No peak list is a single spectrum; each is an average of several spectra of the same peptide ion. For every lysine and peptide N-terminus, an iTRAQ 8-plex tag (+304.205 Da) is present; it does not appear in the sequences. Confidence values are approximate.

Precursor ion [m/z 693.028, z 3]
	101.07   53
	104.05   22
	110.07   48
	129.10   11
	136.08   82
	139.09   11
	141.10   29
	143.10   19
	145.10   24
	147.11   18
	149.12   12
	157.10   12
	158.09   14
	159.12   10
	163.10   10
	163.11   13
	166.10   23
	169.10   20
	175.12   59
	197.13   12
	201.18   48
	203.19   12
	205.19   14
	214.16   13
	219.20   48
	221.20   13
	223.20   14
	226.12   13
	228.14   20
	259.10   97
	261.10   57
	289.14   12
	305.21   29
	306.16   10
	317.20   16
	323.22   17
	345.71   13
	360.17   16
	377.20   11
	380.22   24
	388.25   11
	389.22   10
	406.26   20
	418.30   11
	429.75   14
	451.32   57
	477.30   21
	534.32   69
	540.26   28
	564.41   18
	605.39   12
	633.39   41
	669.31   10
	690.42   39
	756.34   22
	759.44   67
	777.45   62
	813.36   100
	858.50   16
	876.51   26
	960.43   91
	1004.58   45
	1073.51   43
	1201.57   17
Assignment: TAGVGSVQLFGSEYAMR
Probability: 99%
Close rivals: none
Modifications: only the fixed ones
Share of listed intensity explained: 58%
Bond coverage: 16 of 16
Assignments: y(7) (813.36), y(8) (960.43), imm. Y (136.08), b(3) (534.32), b(6)-H2O (759.44), b(6) (777.45), y(1) (175.12), imm. Q (101.07), b(8) (1004.58), y(9) (1073.51), b(4) (633.39), b(5) (690.42), tag ion (305.21), y(4) (540.26), imm. M (104.05), y(6) (756.34), b(2) (477.30), b(1) (406.26), int. VQ (228.14), y(10) (1201.57), y(3)-NH3 (360.17), b(7)-H2O (858.50), y(1)-NH3 (158.09), y(2)-NH3 (289.14), int. GV (157.10), a(4) (605.39), int. GV-CO (129.10), y(3) (377.20), y(5) (669.31), y(2) (306.16), int. QLF (389.22)

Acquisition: Species sampled: Escherichia coli. The data were collected using HCD fragmentation.